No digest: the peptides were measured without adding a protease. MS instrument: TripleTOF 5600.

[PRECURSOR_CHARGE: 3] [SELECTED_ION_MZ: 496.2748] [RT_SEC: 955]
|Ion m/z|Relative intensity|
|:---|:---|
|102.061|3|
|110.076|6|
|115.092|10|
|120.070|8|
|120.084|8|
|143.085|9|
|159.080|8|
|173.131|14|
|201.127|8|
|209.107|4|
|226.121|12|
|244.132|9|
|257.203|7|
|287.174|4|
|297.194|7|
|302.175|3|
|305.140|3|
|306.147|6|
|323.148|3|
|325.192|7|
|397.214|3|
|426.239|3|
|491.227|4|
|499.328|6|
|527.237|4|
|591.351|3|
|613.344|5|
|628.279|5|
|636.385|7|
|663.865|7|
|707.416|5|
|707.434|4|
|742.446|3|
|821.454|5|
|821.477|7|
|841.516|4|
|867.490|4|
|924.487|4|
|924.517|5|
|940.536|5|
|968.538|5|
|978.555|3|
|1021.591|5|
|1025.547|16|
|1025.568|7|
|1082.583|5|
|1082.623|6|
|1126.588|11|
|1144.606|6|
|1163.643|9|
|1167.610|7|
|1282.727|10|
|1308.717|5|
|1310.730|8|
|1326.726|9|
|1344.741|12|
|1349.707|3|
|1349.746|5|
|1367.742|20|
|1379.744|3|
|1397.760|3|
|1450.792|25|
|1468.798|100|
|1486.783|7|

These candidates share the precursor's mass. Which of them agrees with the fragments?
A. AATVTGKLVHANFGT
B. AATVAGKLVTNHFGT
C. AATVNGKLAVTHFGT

The peptide is AATVTGKLVHANFGT (A). The b and y ion matches total 11 for A, 8 for B and 8 for C.

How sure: 99%
Annotation: y1 = 120.07 | b2 = 143.09 | y2-H2O = 159.08 | b3-H2O = 226.12 | b3 = 244.13 | int TGK = 287.17 | int TVT = 302.18 | y3-H2O = 306.15 | int HAN = 323.15 | b4-H2O = 325.19 | b5-H2O = 426.24 | y5-H2O = 491.23 | y12-H2O++ = 613.34 | y6-H2O = 628.28 | y13-H2O++ = 663.87 | b8 = 742.45 | b9 = 841.52 | y9-H2O = 968.54 | b10 = 978.56 | y10-H2O = 1025.55 | y11-H2O = 1126.59 | y11 = 1144.61 | b12 = 1163.64 | a13 = 1282.73 | b13 = 1310.73 | y13-H2O = 1326.73 | y13 = 1344.74 | b14-H2O = 1349.75 | b14 = 1367.74 | y14-H2O = 1397.76